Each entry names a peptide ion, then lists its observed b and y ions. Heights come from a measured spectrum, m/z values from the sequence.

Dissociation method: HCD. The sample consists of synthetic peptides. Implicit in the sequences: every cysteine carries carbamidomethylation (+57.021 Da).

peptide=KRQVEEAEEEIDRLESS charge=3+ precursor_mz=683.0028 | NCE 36
106.050/53 [y1]
193.082/87 [y2]
207.135/2 [b3(2+)]
256.669/5 [b4(2+)]
285.203/15 [b2]
321.190/19 [b5(2+)]
322.124/3 [y3]
385.711/50 [b6(2+)]
410.214/3 [y7(2+)]
421.230/72 [b7(2+)]
485.751/60 [b8(2+)]
512.330/25 [b4]
550.273/49 [b9(2+)]
591.310/49 [y5]
614.794/30 [b10(2+)]
641.373/51 [b5]
671.336/10 [b11(2+)]
706.337/100 [y6]
728.849/4 [b12(2+)]
770.416/67 [b6]
806.900/33 [b13(2+)]
819.421/99 [y7]
841.453/48 [b7]
863.442/14 [b14(2+)]
927.963/48 [b15(2+)]
948.463/82 [y8]
959.953/3 [y16(2+)]
970.495/39 [b8]
971.479/24 [b16(2+)]
1077.506/53 [y9]
1099.538/12 [b9]
1206.548/16 [y10]
1228.580/11 [b10]
1277.586/7 [y11]

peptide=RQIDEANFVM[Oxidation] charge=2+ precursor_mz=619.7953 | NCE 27
166.053/78 [y1]
265.122/37 [y2]
357.182/3 [b6(2+)]
398.251/5 [b3]
412.190/8 [y3]
414.204/10 [b7(2+)]
487.738/22 [b8(2+)]
513.278/9 [b4]
642.321/11 [b5]
713.358/16 [b6]
827.401/87 [b7]
974.469/100 [b8]
1073.537/93 [b9]

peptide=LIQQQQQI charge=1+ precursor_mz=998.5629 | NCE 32
132.102/16 [y1]
227.175/56 [b2]
260.160/20 [y2]
355.234/100 [b3]
388.219/21 [y3]
483.293/77 [b4]
611.351/86 [b5]
739.410/52 [b6]
867.468/17 [b7]

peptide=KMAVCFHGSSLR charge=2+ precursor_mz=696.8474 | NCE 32
175.119/27 [y1]
260.143/8 [b2]
288.203/4 [y2]
328.677/7 [y6(2+)]
331.180/14 [b3]
375.235/4 [y3]
430.248/13 [b4]
462.267/8 [y4]
482.227/22 [y8(2+)]
509.733/2 [b9(2+)]
519.289/51 [y5]
531.761/16 [y9(2+)]
567.280/43 [y10(2+)]
590.279/6 [b5]
632.800/32 [y11(2+)]
656.347/52 [y6]
737.347/4 [b6]
803.416/47 [y7]
874.406/7 [b7]
931.428/3 [b8]
963.447/100 [y8]
1062.515/43 [y9]
1133.552/69 [y10]
1218.576/2 [b11]
1264.593/34 [y11]

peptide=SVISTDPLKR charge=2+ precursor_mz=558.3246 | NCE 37
175.119/13 [y1]
187.108/29 [b2]
300.192/4 [b3]
303.214/2 [y2]
314.692/1 [y5(2+)]
365.216/3 [y6(2+)]
408.732/9 [y7(2+)]
465.274/7 [y8(2+)]
513.351/100 [y4]
628.378/7 [y5]
729.425/15 [y6]
816.457/55 [y7]
929.541/33 [y8]